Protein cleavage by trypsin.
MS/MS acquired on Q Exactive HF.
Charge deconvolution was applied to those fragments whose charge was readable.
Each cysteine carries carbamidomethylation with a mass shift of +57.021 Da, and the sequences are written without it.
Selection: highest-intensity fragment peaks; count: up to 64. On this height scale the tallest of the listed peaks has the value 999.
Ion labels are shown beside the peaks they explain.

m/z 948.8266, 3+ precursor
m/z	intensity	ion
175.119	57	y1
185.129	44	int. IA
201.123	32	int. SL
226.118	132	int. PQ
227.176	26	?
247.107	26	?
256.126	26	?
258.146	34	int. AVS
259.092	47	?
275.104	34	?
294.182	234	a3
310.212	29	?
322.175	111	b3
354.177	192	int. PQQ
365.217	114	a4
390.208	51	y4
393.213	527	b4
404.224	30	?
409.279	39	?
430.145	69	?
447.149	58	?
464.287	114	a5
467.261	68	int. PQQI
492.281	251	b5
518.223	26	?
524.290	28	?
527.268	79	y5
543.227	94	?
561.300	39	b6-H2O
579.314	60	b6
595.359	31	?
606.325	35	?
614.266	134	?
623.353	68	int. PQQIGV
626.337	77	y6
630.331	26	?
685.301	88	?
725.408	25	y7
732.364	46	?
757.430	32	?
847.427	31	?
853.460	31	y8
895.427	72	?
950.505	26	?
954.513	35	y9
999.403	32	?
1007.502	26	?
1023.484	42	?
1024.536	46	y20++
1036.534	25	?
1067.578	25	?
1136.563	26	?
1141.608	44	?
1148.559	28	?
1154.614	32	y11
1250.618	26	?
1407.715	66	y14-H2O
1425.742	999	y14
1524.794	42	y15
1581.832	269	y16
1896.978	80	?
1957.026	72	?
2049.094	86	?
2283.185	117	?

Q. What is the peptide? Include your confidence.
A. [-17.0265]-QPIAVSSMPQQIGVPSSSLTQVVHSAGR, high

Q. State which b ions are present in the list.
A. b3, b4, b5 and b6.

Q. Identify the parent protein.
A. non-specific serine/threonine protein kinase (Wnk1, A0A9J7JQZ1), residues 1634 to 1661; it is shared, with other genes numbering 1.

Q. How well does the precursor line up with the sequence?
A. Against the calculated m/z of 948.8273, the error is -0.7 ppm.